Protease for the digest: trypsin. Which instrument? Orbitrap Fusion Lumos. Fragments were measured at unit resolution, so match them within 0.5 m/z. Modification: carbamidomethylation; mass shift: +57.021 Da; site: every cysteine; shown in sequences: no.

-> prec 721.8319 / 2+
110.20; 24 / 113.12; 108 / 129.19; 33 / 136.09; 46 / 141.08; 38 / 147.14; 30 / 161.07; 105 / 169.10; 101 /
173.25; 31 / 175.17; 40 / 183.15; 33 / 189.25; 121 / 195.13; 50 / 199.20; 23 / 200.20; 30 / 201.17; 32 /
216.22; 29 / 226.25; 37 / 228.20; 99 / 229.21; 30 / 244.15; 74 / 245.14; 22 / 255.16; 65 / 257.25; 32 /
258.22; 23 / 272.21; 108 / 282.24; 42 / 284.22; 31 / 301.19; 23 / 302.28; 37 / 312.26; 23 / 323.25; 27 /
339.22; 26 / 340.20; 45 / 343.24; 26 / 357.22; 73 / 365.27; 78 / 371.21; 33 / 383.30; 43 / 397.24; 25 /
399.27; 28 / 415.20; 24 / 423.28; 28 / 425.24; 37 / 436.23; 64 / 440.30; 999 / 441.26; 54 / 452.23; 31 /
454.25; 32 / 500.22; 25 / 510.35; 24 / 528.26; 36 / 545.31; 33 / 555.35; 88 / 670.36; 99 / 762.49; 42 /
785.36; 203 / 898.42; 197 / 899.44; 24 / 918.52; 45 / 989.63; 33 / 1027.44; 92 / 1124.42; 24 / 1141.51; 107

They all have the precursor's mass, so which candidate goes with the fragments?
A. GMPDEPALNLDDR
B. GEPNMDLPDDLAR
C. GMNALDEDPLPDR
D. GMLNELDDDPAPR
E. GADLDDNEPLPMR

It's D: GMLNELDDDPAPR.

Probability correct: 0.99
Fragment assignments: y4 = 440.30, y7 = 785.36, y8 = 898.42, b2 = 189.25, y2 = 272.21, y10 = 1141.51, a2 = 161.07, y6 = 670.36, y9 = 1027.44, y5 = 555.35, y2-NH3 = 255.16, y4+i = 441.26, y1 = 175.17, b3 = 302.28, b5-NH3 = 528.26, b5 = 545.31, b3-H2O = 284.22, y4-NH3 = 423.28, b4-NH3 = 399.27, y3 = 343.24, y8+i = 899.44, y10-NH3 = 1124.42